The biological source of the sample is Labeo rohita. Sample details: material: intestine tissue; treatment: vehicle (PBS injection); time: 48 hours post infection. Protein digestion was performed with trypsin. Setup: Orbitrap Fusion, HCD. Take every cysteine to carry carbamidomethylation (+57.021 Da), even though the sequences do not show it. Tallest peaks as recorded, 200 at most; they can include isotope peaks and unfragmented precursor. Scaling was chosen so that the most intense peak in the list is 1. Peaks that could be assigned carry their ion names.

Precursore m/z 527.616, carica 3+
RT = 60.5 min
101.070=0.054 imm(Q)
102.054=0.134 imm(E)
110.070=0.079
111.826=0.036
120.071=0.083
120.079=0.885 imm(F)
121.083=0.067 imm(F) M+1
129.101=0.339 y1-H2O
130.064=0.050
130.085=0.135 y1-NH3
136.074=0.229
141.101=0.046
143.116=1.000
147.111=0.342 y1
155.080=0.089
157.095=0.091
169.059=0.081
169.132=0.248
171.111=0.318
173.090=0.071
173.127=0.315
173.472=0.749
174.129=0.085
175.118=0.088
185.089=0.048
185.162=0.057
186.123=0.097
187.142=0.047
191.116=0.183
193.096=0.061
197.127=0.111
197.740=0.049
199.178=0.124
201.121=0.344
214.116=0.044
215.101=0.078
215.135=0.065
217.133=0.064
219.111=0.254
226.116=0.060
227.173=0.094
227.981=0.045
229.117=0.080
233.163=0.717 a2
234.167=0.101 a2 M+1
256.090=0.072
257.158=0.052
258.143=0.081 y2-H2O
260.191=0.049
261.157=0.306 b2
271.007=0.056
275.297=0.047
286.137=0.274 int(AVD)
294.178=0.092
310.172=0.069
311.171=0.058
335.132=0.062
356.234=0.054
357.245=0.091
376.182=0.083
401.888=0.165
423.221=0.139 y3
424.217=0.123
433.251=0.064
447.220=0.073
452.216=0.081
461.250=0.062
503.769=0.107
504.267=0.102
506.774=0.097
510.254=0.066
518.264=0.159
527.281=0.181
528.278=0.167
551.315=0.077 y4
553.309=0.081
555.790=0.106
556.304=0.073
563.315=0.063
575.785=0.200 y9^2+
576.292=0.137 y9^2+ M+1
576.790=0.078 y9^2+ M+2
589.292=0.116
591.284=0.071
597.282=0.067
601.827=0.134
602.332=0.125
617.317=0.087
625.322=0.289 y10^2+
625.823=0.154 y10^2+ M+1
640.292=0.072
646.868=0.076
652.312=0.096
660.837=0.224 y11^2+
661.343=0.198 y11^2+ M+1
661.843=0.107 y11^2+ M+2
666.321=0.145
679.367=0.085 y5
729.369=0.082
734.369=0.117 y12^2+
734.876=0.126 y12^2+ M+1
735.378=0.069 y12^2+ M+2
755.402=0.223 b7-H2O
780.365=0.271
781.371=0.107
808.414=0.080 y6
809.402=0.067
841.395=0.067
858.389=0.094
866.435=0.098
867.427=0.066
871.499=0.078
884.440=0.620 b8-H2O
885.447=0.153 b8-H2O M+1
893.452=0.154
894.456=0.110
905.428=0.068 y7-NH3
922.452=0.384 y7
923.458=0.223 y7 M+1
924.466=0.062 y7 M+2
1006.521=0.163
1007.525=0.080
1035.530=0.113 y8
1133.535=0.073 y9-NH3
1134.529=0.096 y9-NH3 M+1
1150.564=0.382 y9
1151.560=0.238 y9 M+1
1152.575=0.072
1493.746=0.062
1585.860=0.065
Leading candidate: IFAVDINEQKFEK
How sure: almost certain
Other contenders: n/a
Calculated monoisotopic mass: 1579.8246 Da | Share of listed intensity explained: 43% | Backbone bonds with an ion: 11 of 12 | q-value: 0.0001 | Protein's organism: Labeo rohita | Observed mass: 1579.826 Da
Another precursor seems to contribute: KSPDVPVNFSEFSK (3+, m/z 527.60): 510.254 (y4), 527.281 (b5), 597.282 (y5), 858.389 (y7)